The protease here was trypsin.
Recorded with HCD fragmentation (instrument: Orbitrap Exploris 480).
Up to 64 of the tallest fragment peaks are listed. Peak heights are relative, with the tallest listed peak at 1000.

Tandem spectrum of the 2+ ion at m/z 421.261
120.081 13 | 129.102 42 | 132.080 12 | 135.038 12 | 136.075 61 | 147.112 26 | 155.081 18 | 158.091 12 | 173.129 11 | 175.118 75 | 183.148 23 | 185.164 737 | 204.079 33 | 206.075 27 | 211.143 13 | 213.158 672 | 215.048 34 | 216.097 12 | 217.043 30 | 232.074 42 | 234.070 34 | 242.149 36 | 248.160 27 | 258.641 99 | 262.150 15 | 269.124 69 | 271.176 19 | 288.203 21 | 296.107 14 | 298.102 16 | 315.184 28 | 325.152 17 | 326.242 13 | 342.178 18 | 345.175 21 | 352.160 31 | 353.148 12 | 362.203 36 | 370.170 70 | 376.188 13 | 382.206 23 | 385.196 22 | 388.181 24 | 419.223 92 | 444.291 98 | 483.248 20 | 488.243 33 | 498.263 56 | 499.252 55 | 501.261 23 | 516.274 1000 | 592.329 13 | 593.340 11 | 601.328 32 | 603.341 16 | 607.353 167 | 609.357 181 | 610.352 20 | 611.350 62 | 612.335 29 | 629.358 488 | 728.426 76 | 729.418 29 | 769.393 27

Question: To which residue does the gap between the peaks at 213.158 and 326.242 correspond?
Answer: Between the peaks lies a gap of 113.084, matching leucine or isoleucine (L/I), for which the residue mass is 113.084.

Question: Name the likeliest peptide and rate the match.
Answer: IVIPGNTK (0.99)

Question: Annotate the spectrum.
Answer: [(129.102, "y1-H2O"), (147.112, "y1"), (155.081, "int. PG"), (183.148, "int. IP-CO"), (185.164, "a2"), (211.143, "int. IP"), (213.158, "b2"), (216.097, "int. NT"), (248.160, "y2"), (258.641, "y5++"), (269.124, "int. PGN"), (315.184, "y6++"), (326.242, "b3"), (345.175, "y3-NH3"), (362.203, "y3"), (370.170, "int. PGNT"), (382.206, "int. IPGN"), (419.223, "y4"), (498.263, "y5-H2O"), (499.252, "y5-NH3"), (516.274, "y5"), (611.350, "y6-H2O"), (612.335, "y6-NH3"), (629.358, "y6"), (728.426, "y7")]

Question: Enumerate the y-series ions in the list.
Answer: y1, y2, y3, y4, y5, y6 and y7.

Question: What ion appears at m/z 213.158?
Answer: m/z 213.158 is due to b2, that is, the first 2 residues (IV), charge 1+.

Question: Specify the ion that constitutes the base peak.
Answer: The signal at m/z 516.274 is annotated y5: the last 5 residues (PGNTK), charge 1+.

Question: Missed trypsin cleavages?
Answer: None present.